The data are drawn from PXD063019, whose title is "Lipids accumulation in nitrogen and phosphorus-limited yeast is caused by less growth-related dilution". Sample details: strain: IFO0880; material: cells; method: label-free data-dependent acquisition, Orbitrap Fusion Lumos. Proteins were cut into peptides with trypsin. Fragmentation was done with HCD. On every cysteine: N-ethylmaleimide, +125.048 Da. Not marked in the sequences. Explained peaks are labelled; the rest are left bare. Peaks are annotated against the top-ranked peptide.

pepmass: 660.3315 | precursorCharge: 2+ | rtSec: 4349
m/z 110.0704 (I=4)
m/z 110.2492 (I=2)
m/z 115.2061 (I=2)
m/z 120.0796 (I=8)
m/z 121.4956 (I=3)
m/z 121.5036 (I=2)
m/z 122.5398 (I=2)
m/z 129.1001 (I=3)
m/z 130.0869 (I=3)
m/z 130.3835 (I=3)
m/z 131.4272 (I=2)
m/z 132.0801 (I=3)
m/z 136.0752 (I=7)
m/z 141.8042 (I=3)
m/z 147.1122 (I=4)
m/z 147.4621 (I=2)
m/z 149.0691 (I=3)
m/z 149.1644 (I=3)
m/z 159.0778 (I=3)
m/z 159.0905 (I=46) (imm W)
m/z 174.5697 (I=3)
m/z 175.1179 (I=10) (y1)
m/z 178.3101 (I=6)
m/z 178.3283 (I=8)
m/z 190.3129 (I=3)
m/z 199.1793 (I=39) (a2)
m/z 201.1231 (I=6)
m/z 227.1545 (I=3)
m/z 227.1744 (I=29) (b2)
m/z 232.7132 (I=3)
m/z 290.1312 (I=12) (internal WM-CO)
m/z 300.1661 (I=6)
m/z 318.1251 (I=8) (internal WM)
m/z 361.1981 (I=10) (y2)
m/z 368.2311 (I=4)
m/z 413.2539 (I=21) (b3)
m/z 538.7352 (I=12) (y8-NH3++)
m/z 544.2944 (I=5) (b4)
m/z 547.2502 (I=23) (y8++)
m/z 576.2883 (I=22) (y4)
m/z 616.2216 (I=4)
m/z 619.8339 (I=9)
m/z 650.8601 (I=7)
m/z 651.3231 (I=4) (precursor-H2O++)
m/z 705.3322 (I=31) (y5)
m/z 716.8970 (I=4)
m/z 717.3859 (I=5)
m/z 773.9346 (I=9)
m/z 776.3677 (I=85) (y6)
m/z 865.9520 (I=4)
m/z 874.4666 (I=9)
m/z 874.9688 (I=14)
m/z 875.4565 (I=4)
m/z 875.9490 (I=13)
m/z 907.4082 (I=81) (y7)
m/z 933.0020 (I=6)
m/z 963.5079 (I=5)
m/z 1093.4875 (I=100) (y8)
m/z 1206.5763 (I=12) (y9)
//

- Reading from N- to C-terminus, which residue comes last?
  The residue is arginine (R).

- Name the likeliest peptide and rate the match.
  ILWMAESQWR
ID confidence: 99%